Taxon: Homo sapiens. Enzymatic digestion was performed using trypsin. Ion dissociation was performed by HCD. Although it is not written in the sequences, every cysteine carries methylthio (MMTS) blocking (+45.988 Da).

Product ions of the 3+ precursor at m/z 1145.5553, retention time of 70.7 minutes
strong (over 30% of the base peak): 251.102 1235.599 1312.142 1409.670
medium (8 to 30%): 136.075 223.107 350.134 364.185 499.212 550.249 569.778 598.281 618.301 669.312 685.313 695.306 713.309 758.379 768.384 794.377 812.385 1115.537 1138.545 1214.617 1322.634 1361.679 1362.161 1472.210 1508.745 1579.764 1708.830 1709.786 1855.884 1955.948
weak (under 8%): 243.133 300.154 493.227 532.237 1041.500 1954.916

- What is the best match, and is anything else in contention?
  * SYIEGYVPSQADVAVFEAVSSPPPADLCHALR [firm, 99%]

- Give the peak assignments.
  136.075 [immonium Y], 223.107 [a2], 243.133 [int(IE)], 251.102 [b2], 300.154 [int(IEG)], 350.134 [int(EGY)], 364.185 [b3], 493.227 [b4], 499.212 [int(PSQAD)], 532.237 [b5-H2O], 550.249 [b5], 569.778 [y10^2+], 598.281 [int(PSQADV)], 618.301 [y11^2+], 695.306 [b6-H2O], 713.309 [b6], 758.379 [y6], 794.377 [b7-H2O], 812.385 [b7], 1041.500 [y9], 1138.545 [y10], 1235.599 [y11], 1312.142 [y25^2+], 1322.634 [y12], 1361.679 [y26^2+], 1409.670 [b13], 1508.745 [y14], 1579.764 [b15], 1708.830 [y16], 1709.786 [b16-NH3], 1855.884 [b17], 1954.916 [y18]

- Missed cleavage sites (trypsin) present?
  None were missed.

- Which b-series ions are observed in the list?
  b2, b3, b4, b5, b6, b7, b13, b15 and b17.

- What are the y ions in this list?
  y6, y9, y10, y11, y12, y14, y16, y18, y25 and y26.

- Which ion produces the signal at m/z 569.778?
  The ion observed at m/z 569.778 is y10^2+. It represents the last 10 residues (PPADLCHALR), charge 2+.